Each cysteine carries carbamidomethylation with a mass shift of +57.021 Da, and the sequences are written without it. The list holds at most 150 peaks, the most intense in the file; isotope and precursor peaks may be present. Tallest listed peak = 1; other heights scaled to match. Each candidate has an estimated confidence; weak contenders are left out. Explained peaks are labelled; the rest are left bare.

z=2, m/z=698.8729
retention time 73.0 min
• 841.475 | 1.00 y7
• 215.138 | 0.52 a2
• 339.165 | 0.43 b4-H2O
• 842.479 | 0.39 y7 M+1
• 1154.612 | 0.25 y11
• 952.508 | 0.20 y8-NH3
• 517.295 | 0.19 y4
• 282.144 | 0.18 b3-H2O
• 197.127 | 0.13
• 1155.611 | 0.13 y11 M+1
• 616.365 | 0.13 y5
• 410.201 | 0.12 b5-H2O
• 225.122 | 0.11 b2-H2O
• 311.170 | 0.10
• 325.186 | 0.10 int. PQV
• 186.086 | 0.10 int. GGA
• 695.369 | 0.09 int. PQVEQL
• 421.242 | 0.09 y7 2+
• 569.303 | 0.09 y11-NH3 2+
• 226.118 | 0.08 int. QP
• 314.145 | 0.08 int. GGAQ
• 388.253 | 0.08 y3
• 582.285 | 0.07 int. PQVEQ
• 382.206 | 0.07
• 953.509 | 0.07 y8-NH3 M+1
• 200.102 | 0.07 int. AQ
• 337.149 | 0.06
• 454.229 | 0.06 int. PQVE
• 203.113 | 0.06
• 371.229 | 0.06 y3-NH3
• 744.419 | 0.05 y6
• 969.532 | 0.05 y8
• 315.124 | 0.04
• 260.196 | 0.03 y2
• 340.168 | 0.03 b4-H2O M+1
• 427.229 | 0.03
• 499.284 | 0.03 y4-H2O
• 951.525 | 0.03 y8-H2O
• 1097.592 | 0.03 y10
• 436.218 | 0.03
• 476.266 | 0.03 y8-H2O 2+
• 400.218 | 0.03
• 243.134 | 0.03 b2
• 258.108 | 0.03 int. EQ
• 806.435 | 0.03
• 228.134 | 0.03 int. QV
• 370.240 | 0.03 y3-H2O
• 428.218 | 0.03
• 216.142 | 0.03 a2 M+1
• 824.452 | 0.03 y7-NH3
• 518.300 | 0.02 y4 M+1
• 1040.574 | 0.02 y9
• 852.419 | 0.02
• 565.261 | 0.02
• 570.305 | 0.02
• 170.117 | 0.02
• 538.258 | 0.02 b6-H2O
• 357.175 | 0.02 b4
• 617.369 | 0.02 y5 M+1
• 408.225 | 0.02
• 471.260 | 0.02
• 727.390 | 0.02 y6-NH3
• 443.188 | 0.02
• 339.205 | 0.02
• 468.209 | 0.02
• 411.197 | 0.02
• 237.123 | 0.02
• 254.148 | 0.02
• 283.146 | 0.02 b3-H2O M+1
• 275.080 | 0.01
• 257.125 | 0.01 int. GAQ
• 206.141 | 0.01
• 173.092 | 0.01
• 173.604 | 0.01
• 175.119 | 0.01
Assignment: EIGGAQPQVEQLK
Posterior probability: 99%
Error: -3.3 ppm
Taxon: Pseudomonas aeruginosa

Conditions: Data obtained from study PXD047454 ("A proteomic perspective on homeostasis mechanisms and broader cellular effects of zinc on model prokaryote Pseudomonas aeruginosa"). Sample species: Pseudomonas aeruginosa PAO1. Conditions of this sample: material: cells; medium: M9 minimal medium; time: 16 h (mid-log phase). Protein digestion was performed with trypsin. Acquisition instrument: Q Exactive.